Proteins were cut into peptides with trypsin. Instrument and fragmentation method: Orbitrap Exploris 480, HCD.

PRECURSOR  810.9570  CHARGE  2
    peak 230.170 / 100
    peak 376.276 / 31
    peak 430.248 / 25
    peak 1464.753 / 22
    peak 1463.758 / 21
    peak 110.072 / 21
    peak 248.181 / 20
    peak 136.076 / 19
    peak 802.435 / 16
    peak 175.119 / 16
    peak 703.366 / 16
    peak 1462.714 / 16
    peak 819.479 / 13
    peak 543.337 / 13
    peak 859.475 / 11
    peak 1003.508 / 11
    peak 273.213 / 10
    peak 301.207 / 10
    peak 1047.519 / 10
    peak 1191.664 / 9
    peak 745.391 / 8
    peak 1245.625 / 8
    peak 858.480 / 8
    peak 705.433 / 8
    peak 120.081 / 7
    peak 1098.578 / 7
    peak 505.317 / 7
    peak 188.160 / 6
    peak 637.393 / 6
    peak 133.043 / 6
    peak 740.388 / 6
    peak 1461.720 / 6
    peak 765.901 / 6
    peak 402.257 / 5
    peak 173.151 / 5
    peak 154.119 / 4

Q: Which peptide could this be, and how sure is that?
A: [TMT6plex]-AELC[Carbamidomethyl]VNSLEK[TMT6plex] (prob. 0.99)

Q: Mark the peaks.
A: 376.28 [y1], 505.32 [y2], 705.43 [y4], 819.48 [y5], 1191.66 [y8], 301.21 [b1], 430.25 [b2], 543.34 [b3], 703.37 [b4], 802.44 [b5], 1003.51 [b7], 1245.63 [b9], 1098.58 [b8-H2O], 273.21 [a1], 402.26 [a2], 133.04 [immonium C(cam)], 230.17 [intact tag]

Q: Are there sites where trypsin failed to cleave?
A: No, none.

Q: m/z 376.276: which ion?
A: The peak at m/z 376.276 belongs to y1, i.e. the last residue (K), charge 1+.